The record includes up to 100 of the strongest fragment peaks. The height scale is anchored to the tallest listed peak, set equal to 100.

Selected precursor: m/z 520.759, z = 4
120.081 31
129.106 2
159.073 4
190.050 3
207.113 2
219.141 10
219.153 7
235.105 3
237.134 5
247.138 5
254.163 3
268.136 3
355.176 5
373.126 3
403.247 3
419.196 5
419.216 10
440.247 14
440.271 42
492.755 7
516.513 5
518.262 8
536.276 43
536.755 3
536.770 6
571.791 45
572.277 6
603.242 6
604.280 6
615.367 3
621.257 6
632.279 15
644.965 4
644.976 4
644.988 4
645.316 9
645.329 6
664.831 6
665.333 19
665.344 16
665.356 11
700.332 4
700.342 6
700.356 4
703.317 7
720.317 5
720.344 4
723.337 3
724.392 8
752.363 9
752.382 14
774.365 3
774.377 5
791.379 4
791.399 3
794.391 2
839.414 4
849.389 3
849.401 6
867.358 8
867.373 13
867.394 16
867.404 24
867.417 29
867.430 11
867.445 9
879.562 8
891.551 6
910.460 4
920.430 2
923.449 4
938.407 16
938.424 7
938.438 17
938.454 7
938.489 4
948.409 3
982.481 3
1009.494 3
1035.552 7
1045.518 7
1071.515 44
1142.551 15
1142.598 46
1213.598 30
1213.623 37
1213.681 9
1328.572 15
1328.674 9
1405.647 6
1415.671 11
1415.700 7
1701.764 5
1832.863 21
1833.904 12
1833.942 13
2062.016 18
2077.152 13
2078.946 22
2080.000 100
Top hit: FVRFDSDAASQRMEPRAP [secure]
PTMs: none; Formula: C89H138N28O28S; Calculated mass: 2078.9956 Da; Backbone bonds with an ion: 11 of 17; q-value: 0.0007; From protein: HLA class I histocompatibility antigen, A alpha chain (HLA-A, P04439); Residues: 57-74; Order not fixed by the main ion series: F4-D5, Q11-R12, M13-E14, P15-P18
Peaks accounted for: immonium F (120.081) | a2 (219.153) | b2 (247.138) | b3 (403.247) | y4 (440.271) | y8++ (492.755) | precursor-NH3++++ (516.513) | y9++ (536.276) | y9++ 13C (536.770) | y10++ (571.791) | b11-NH3++ (604.280) | y17+++ (644.988) | y17+++ 13C (645.329) | y12++ (664.831) | b5 (665.344) | y6 (700.342) | a6 (724.392) | b6 (752.382) | y15++ (839.414) | b7-H2O (849.389) | b7 (867.404) | b8-H2O (920.430) | b8 (938.438) | b16-H2O++ (938.454) | b9 (1009.494) | y9 (1071.515) | y10 (1142.551) | y11 (1213.623) | y12 (1328.674) | y13 (1415.671) | y16 (1833.904) | precursor (2080.000)

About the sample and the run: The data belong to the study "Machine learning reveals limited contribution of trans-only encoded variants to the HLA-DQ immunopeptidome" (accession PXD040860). The sample was prepared from Homo sapiens. Conditions of this sample: run type: fraction series; strain: IHW09031; material: HLA-homozygous B lymphoblastoid cells; medium: RPMI with 15% fetal bovine serum and sodium pyruvate; extract: HLA-DQ-bound peptides (SPVL3 antibody affinity eluate); fraction: RP-HPLC fraction 19. No digest: the peptides were measured without adding a protease. Mass spectrometer used: TripleTOF 5600.